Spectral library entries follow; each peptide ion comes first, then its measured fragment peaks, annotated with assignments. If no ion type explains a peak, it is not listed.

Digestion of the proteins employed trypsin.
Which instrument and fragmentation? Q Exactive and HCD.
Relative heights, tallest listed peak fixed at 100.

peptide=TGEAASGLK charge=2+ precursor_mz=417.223
<peaks>
102.056 <42.4%> [immonium E]
129.103 <64.2%> [y(1)-H2O+]
130.087 <32.3%> [y(1)-NH3+]
131.082 <58.8%> [a(2)+]
147.113 <60.6%> [y(1)+]
159.077 <100.0%> [b(2)+]
288.120 <22.6%> [b(3)+]
317.218 <30.0%> [y(3)+]
404.251 <43.2%> [y(4)+]
475.288 <48.5%> [y(5)+]
546.326 <96.3%> [y(6)+]
657.359 <16.9%> [y(7)-H2O+]
669.320 <19.0%> [b(8)-H2O+]
675.365 <70.5%> [y(7)+]
732.390 <94.5%> [y(8)+]
</peaks>
Certainty: 0.99

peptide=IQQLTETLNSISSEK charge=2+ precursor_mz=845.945
<peaks>
101.071 <22.3%> [immonium Q]
214.155 <19.2%> [a(2)+]
225.123 <20.8%> [b(2)-NH3+]
242.150 <100.0%> [b(2)+]
257.125 <16.1%> [QQ internal]
353.183 <16.5%> [b(3)-NH3+]
370.210 <76.4%> [b(3)+]
450.220 <32.5%> [y(4)+]
483.290 <11.3%> [b(4)+]
650.339 <17.9%> [y(6)+]
716.371 <21.2%> [y(13)-H2O++]
764.379 <33.9%> [y(7)+]
780.395 <12.6%> [y(14)-H2O++]
780.887 <11.8%> [y(14)-NH3++]
877.462 <29.6%> [y(8)+]
978.509 <47.5%> [y(9)+]
1107.558 <41.3%> [y(10)+]
1208.603 <96.9%> [y(11)+]
1321.687 <52.4%> [y(12)+]
1432.721 <24.9%> [y(13)-NH3+]
1449.748 <50.5%> [y(13)+]
</peaks>
Certainty: 0.99

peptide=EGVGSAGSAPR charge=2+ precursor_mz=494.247
<peaks>
102.056 <5.6%> [a(1)+]
129.103 <11.4%> [GV-CO internal]
145.061 <6.7%> [GS internal]
157.098 <5.4%> [GV internal]
158.093 <3.6%> [y(1)-NH3+]
159.077 <6.9%> [a(2)+]
169.061 <12.8%> [b(2)-H2O+]
175.120 <8.4%> [y(1)+]
187.072 <34.5%> [b(2)+]
255.145 <11.4%> [y(2)-NH3+]
268.130 <18.0%> [b(3)-H2O+]
272.172 <11.2%> [y(2)+]
325.151 <10.2%> [b(4)-H2O+]
342.676 <6.5%> [y(8)-H2O++]
343.212 <8.3%> [y(3)+]
412.182 <5.1%> [b(5)-H2O+]
430.241 <12.0%> [y(4)+]
487.263 <63.7%> [y(5)+]
558.301 <45.1%> [y(6)+]
627.327 <4.0%> [y(7)-H2O+]
645.333 <32.2%> [y(7)+]
684.344 <7.3%> [y(8)-H2O+]
702.354 <100.0%> [y(8)+]
801.425 <6.5%> [y(9)+]
858.454 <3.9%> [y(10)+]
</peaks>
Certainty: 0.99

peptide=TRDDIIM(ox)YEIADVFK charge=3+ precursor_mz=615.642
<peaks>
120.081 <68.8%> [immonium F]
129.103 <16.9%> [y(1)-H2O+]
130.087 <14.0%> [y(1)-NH3+]
136.076 <49.7%> [immonium Y]
147.113 <23.8%> [y(1)+]
157.134 <13.5%> [IA-CO internal]
185.128 <10.0%> [IA internal]
293.113 <13.8%> [YE internal]
294.183 <24.6%> [y(2)+]
393.250 <13.9%> [y(3)+]
488.209 <48.9%> [b(4)+]
508.278 <13.4%> [y(4)+]
579.316 <33.8%> [y(5)+]
601.295 <100.0%> [b(5)+]
686.384 <14.6%> [a(6)+]
692.399 <35.8%> [y(6)+]
714.377 <72.7%> [b(6)+]
821.438 <26.2%> [y(7)+]
861.414 <27.2%> [b(7)+]
984.505 <42.1%> [y(8)+]
1131.542 <9.3%> [y(9)+]
1153.521 <9.1%> [b(9)+]
</peaks>
Certainty: 0.99

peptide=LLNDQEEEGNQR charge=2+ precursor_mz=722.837
<peaks>
101.071 <6.9%> [immonium Q]
175.120 <14.0%> [y(1)+]
199.181 <100.0%> [a(2)+]
227.176 <55.8%> [b(2)+]
228.135 <11.9%> [LN internal]
230.078 <11.8%> [ND internal]
244.094 <6.3%> [DQ internal]
258.109 <6.3%> [QE internal]
303.178 <11.5%> [y(2)+]
341.217 <13.1%> [b(3)+]
343.162 <9.1%> [LND internal]
358.135 <14.9%> [NDQ internal]
417.220 <8.8%> [y(3)+]
456.248 <10.9%> [b(4)+]
474.242 <51.9%> [y(4)+]
486.216 <6.7%> [y(8)-H2O++]
487.182 <8.1%> [NDQE internal]
495.221 <3.8%> [y(8)++]
585.277 <3.4%> [y(5)-H2O+]
603.286 <42.9%> [y(5)+]
666.292 <8.1%> [y(11)++]
714.323 <11.5%> [parent-NH3++]
732.329 <62.1%> [y(6)+]
843.358 <10.8%> [y(7)-H2O+]
861.370 <71.5%> [y(7)+]
972.402 <20.8%> [y(8)-NH3+]
989.430 <39.8%> [y(8)+]
1087.432 <3.5%> [y(9)-NH3+]
1104.456 <50.6%> [y(9)+]
1200.495 <5.3%> [y(10)-H2O+]
1201.473 <18.7%> [y(10)-NH3+]
1218.502 <99.3%> [y(10)+]
1331.586 <6.7%> [y(11)+]
</peaks>
Certainty: 0.99